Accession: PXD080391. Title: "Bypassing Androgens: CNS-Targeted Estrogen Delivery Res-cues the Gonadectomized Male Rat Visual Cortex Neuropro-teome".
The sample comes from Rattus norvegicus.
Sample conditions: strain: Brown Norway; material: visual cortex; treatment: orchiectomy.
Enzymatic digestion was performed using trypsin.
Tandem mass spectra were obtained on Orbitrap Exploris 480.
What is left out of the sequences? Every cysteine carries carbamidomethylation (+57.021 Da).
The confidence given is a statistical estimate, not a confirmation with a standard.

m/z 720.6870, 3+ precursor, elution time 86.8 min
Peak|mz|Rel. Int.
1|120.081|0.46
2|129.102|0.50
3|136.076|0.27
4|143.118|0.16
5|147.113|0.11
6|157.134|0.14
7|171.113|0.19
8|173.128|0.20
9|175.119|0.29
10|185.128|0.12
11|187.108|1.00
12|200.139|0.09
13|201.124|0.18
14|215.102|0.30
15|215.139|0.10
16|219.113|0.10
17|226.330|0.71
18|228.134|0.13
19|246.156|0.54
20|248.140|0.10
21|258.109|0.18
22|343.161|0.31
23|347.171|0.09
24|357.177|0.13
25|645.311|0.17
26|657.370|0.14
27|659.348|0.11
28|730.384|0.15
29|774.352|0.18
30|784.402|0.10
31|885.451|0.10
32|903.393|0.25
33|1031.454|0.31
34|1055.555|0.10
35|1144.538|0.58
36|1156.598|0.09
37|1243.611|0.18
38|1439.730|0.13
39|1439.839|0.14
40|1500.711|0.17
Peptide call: DVQFAVEQVLQEEHFDAR (confidence 0.90)
Mods: none
Chemical formula: C95H142N26O32
Monoisotopic mass: 2159.0283 Da
Backbone bonds with an ion: 11 of 17
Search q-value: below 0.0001
Source protein: Acylamino-acid-releasing enzyme (Apeh, P13676)
Protein positions: 562-579
Precursor neutral mass: 2159.039 Da
Stretches of unproven order: D1-V2, F4-V6, E7-Q8, H14-D16
Annotated peaks:
y1	175.119
y2	246.156
y5	645.311
y6	774.352
y7	903.393
y8	1031.454
y9	1144.538
y10	1243.611
y12	1500.711
b2	215.102
b3	343.161
a2	187.108
int AV-CO	143.118
int AV	171.113
int VQ-CO	200.139
int FA	219.113
int VQ	228.134
int EQ	258.109
int QFA	347.171
int VEQ	357.177
imm(F)	120.081